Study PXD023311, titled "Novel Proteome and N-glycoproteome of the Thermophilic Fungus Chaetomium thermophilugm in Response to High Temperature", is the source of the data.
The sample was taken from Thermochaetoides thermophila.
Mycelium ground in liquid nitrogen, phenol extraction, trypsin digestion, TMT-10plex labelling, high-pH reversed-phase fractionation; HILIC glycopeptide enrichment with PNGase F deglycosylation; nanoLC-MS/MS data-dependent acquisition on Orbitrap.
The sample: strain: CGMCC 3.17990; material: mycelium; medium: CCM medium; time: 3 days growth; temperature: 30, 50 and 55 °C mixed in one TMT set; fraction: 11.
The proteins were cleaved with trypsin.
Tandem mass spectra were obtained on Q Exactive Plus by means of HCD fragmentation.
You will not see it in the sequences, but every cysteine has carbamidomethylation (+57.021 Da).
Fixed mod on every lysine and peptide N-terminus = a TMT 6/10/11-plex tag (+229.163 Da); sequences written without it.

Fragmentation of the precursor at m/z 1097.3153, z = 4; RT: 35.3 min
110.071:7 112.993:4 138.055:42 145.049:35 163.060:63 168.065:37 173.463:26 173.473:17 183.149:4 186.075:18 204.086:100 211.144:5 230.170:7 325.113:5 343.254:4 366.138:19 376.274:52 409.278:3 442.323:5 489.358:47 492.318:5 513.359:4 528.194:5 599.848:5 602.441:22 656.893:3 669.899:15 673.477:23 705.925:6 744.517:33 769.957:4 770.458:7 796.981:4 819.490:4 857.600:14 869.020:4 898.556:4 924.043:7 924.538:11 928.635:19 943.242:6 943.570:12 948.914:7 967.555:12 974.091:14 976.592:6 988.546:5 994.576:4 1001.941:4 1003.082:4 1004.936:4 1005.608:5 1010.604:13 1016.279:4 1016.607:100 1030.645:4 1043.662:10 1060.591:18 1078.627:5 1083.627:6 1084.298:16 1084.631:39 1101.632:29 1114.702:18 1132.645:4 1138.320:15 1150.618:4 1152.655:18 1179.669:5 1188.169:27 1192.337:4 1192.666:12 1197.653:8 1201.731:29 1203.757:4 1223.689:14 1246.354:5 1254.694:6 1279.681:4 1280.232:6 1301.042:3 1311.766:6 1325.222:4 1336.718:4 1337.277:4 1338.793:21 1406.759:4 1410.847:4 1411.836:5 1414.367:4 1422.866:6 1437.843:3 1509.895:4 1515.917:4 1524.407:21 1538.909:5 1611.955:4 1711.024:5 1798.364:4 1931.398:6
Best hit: LVAN[Glycan:HexNAc2Hex7]GTLPLVVTVHSADAIAALLK as its M+1 isotope [very likely, 90%]
Mods: an N-glycan of composition HexNAc2Hex7 on N4; Monoisotopic mass: 4384.2539 Da; Protein match: Amidohydrolase-related domain-containing protein (CTHT_0019320, G0S318); Organism: Chaetomium thermophilum; Measured neutral mass: 4385.232 Da (M+1 peak); Order taken from the database: N4-T6, P8-L9
Ion assignments:
y1 +K: 376.27
y2 +L: 489.36
y3 +L: 602.44
y4 +A: 673.48
y5 +A: 744.52
y6 +I: 857.60
y7 +A: 928.64
y8 +D: 1043.66
y9 +A: 1114.70
y10 +S: 1201.73
y11 +H: 1338.79
y11^2: 669.90
y12 +V: 1437.84
y13 +T: 1538.91
y13^2: 769.96
y14^2 +V: 819.49
y15^2 +V: 869.02
y17^2 +PL: 974.09
y18^2 +L: 1030.65
b1 +L: 343.25
b2 +V: 442.32
b3 +A: 513.36
b7: 898.56
b18^2: 994.58
HexNAc fragment: 138.06
HexNAc-2H2O: 168.07
HexNAc-H2O: 186.08
HexNAc: 204.09
HexHexNAc: 366.14
Hex2HexNAc: 528.19
Y0^3: 948.91
Y1^3: 1016.61
Y2^3: 1084.30
Y3^3: 1138.32
Y4^3: 1192.34
Y5^3: 1246.35
Y0^2: 1422.87
Y1^2: 1524.41
int. LP-CO: 183.15
int. LP: 211.14
int. PLVV: 409.28
immonium H: 110.07
tag ion: 230.17
y13^2 M+1: 770.46
Y2^3 M+1: 1084.63
Y4^3 M+1: 1192.67